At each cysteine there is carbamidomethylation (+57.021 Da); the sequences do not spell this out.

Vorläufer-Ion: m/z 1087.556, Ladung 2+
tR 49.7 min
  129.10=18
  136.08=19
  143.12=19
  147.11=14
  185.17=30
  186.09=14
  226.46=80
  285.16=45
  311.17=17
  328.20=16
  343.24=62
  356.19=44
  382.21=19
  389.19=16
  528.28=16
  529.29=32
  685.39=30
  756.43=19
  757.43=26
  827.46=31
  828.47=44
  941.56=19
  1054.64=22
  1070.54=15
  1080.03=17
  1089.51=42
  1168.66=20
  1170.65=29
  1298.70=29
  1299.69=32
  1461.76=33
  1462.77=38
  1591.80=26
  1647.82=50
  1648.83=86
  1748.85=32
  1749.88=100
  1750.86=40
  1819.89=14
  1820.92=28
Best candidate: GLNAATGEYEDLLAAGVADPVK
Estimated probability: 90%
Chemical formula: C95H152N24O34; Theoretical neutral mass: 2173.0903 Da; Explained intensity: 25%; Observed mass: 2173.097 Da
Fragment assignments: 147.11: y1; 343.24: y3; 685.39: y7; 756.43: y8; 1168.66: y12; 285.16: b3; 356.19: b4; 528.28: b6; 129.10: y1-H2O; 143.12: a2; 328.20: a4; 136.08: imm Y

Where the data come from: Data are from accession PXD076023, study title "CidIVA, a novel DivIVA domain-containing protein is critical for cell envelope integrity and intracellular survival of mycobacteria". Conditions of this sample: organism: Mycobacterium smegmatis; material: cell lysate immunoprecipitate; treatment: anti-FLAG pull-down; time: 12 h growth. The digest was prepared with trypsin. Measured on orbitrap (HCD).